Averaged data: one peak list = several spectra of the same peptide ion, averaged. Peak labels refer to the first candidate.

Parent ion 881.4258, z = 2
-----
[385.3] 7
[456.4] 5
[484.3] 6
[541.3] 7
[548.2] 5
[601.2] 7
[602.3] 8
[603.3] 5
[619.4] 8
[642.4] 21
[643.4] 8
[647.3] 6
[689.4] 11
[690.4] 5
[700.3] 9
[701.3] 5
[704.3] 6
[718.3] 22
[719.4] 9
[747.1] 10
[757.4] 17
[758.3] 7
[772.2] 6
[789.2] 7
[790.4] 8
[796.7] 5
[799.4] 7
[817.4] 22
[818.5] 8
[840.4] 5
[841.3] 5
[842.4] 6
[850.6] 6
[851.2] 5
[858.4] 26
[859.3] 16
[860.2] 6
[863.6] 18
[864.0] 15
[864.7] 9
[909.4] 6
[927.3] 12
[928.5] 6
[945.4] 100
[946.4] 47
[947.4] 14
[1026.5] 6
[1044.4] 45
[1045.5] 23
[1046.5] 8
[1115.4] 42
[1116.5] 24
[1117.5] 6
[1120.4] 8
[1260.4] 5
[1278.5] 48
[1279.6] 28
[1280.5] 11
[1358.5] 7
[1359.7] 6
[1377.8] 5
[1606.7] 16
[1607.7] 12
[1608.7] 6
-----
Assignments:
ion	m/z
b4	385.3
b5	484.3
y4	541.3
a6	619.4
y5	642.4
y5 iso1	643.4
b6	647.3
y12^2	689.4
b7-18	700.3
b7	718.3
b7 iso1	719.4
y13^2	747.1
y6	757.4
y6 iso1	758.3
b8-18	799.4
b8	817.4
b8 iso1	818.5
y7-18	840.4
y7-17	841.3
y7	858.4
y7 iso1	859.3
y8-18	927.3
y8	945.4
y8 iso1	946.4
y9-18	1026.5
y9	1044.4
y9 iso1	1045.5
y10	1115.4
y10 iso1	1116.5
b11	1120.4
y11	1278.5
y11 iso1	1279.6
b13	1358.5
b15	1606.7
b15 iso1	1607.7
Top candidate: LGVDVYAVSTDTHFTH
Match probability: 99%
PTMs: none | Calculated mass: 1760.8370 Da | Intensity explained: 76% | Cleavages seen: 12 of 15 | Protein match: Alkyl hydroperoxide reductase C (ahpC, P0AE08) | Position in protein: 64-79 | Order not shown by the fragments: L1-V3, F14-T15

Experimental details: Organism(s): Escherichia coli. The method of fragmentation was CID. Fragment m/z values are accurate only to about 0.5.